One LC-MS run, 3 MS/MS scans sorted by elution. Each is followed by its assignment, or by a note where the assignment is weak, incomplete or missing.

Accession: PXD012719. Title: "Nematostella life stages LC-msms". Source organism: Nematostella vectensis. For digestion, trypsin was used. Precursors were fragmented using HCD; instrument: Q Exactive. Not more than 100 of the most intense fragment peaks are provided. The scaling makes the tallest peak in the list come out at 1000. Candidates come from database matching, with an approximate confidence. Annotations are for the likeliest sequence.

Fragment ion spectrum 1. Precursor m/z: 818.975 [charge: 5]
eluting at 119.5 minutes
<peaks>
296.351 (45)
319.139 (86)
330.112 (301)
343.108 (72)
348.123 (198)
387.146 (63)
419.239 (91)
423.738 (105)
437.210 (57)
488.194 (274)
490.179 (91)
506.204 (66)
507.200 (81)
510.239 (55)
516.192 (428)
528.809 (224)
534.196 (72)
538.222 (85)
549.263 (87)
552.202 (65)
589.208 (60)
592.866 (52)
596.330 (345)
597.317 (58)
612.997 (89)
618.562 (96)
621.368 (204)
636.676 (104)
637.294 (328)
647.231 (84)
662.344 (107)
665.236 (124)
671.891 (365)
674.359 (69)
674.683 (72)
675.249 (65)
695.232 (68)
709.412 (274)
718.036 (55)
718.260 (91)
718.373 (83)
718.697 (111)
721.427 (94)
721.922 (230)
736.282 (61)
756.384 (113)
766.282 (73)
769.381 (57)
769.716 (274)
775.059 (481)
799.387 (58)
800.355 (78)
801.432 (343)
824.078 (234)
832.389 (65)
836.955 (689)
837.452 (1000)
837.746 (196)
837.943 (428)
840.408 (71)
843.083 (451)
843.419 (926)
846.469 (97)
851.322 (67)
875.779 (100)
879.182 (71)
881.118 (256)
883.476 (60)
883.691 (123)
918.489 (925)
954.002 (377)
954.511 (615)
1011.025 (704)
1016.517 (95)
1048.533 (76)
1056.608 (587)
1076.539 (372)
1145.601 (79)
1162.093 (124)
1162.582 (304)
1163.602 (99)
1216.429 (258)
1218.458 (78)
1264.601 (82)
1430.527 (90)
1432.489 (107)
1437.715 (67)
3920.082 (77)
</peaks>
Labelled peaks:
596.330 y6
709.412 y7 +L
846.469 y8 +H
423.738 y8++
1056.608 y10 +PI
528.809 y10++
592.866 y11++ +K
621.368 y12++ +G
671.891 y13++ +T
721.427 y14++ +V
801.432 y15++ +C(+57.02)
836.955 y16++ +A
918.489 y17++ +Y
954.002 y18++ +A
1011.025 y19++ +N
674.359 y19+++
1076.539 y20++ +M
718.036 y20+++
1162.093 y22++ +GN
775.059 y22+++
824.078 y23+++ +F
843.083 y24+++ +G
348.123 b3 +EMS
534.196 b4 +W
665.236 b5 +M
736.282 b6 +A
851.322 b7 +D
1216.429 b10 +SYD
330.112 b3-H2O
516.192 b4-H2O
647.231 b5-H2O
718.260 b6-H2O
1430.527 b12-H2O
506.204 a4
319.139 internal-FGN
718.373 y20+++ isotope
837.452 y16++ isotope
843.419 y24+++ isotope
954.511 y18++ isotope
ID: EMSWMADSYDMTLGFGNMNAYAC(+57.02)VTGKPIHLGGIHGR with an M+3 precursor
Estimated probability: 0.85
Not ruled out: EMSWMADSYDMTLGFGN(+0.98)MNAYAC(+57.02)VTGKPIHLGGIHGR with an M+2 precursor - 0.15
A deamidated peptide is hard to tell from a heavier isotope of the unmodified one.
Modified residues: carbamidomethylation on C23
Monoisotopic mass: 4086.8307 Da
Share of listed intensity explained: 68%
Bonds covered: 23 of 36
Protein: Glutamate dehydrogenase (NEMVEDRAFT_v1g243194, A7S6F3)
Taxon: Nematostella vectensis
Order not fixed by the main ion series: E1-S3, S8-D10, M11-L13, G16-N17, P28-I29, G32-R37

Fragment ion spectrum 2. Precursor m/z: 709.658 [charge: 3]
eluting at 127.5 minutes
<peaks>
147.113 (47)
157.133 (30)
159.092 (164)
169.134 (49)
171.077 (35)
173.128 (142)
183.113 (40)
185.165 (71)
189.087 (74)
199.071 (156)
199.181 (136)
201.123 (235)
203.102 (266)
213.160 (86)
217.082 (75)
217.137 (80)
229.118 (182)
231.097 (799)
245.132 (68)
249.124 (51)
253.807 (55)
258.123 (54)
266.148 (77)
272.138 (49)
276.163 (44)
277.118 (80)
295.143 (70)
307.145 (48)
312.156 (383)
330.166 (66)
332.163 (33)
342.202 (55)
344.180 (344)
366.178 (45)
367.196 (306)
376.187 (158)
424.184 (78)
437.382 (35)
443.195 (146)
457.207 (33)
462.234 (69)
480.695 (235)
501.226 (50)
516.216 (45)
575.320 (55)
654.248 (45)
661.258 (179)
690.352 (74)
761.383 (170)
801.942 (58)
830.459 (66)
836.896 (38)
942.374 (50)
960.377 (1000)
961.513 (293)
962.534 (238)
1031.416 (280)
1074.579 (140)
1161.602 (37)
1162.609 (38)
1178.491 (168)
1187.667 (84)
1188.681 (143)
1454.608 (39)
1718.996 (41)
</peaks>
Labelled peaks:
147.113 y1 +K
307.145 y2 +C(+57.02)
501.226 y4 +GH
661.258 y5 +C(+57.02)
960.377 y7 +PW(+15.99)
480.695 y7++
1031.416 y8 +A
516.216 y8++
1178.491 y9 +F
1454.608 y11 +EF
217.082 b2 +ES
330.166 b3 +L
199.071 b2-H2O
312.156 b3-H2O
443.195 b4-H2O
189.087 a2
332.163 internal-SLM
342.202 internal-LVE
376.187 internal-VEF
654.248 internal-PW(+15.99)C(+57.02)GH
159.092 imm W
ID: ESLMLVEFFAPW(+15.99)C(+57.02)GHC(+57.02)K
Estimated probability: 0.50
Not ruled out: ESLMLVEFFAP(+15.99)WC(+57.02)GHC(+57.02)K - 0.25
Too few site-determining ions to place the modification firmly.

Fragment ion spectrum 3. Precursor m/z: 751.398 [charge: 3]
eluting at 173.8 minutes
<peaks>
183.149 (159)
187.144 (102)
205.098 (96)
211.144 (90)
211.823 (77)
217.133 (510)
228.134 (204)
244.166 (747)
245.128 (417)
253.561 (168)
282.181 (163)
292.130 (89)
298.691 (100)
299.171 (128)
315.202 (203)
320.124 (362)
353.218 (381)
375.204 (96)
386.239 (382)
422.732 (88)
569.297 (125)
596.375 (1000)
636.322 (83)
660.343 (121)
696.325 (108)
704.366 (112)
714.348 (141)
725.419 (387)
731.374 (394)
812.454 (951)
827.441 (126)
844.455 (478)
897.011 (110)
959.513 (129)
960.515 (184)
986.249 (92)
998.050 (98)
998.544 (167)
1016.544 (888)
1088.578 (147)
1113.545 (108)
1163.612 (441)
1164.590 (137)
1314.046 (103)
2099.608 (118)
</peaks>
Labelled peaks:
244.166 y2 +PK
315.202 y3 +A
386.239 y4 +A
596.375 y6 +PI
298.691 y6++
725.419 y7 +E
812.454 y8 +S
959.513 y9 +F
1016.544 y10 +G
1163.612 y11 +F
704.366 y13++ +PF
320.124 b3 +N(+0.98)GF
660.343 b6 +INL
731.374 b7 +A
844.455 b8 +L
1088.578 b10 +PF
998.544 y10-H2O
714.348 b7-NH3
827.441 b8-NH3
292.130 a3
183.149 internal-LP-CO
205.098 internal-GF
211.144 internal-LP
217.133 internal-PF-CO
228.134 internal-IN
245.128 internal-PF
282.181 internal-ALP
299.171 internal-NLA
353.218 internal-PIAA
375.204 internal-FIN
960.515 y9 isotope
ID: N(+0.98)GFINLALPFFGFSEPIAAPK with an M+1 precursor
Estimated probability: 0.90
Not ruled out: n/a
Modified residues: deamidation on N1
Monoisotopic mass: 2250.1725 Da
Share of listed intensity explained: 87%
Bonds covered: 13 of 20
Protein: E1 ubiquitin-activating enzyme (NEMVEDRAFT_v1g129964, A7SSG6)
Taxon: Nematostella vectensis
Order not fixed by the main ion series: N1-F3, I4-L6, P9-F10, P16-I17, P20-K21